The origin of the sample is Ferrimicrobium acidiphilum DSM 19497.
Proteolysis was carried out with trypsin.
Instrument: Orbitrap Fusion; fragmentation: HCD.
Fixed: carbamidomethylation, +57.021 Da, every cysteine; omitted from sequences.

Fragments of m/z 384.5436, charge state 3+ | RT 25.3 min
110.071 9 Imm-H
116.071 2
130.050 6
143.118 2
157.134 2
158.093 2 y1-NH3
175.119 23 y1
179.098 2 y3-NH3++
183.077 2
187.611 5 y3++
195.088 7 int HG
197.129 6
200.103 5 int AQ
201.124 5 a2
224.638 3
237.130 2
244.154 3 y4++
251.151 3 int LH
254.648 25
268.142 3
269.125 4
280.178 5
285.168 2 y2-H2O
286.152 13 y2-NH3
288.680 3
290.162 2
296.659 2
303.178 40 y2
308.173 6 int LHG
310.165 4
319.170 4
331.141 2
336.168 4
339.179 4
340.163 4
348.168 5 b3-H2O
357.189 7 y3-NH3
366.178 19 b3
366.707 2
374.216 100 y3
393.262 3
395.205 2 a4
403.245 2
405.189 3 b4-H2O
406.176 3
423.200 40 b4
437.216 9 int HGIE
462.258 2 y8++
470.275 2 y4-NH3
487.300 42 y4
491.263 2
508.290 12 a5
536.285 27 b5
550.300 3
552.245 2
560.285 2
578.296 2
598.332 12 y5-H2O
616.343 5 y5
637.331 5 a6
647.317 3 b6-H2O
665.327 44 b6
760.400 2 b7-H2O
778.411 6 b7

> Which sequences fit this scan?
{"DLHGIELAQR": "99%"}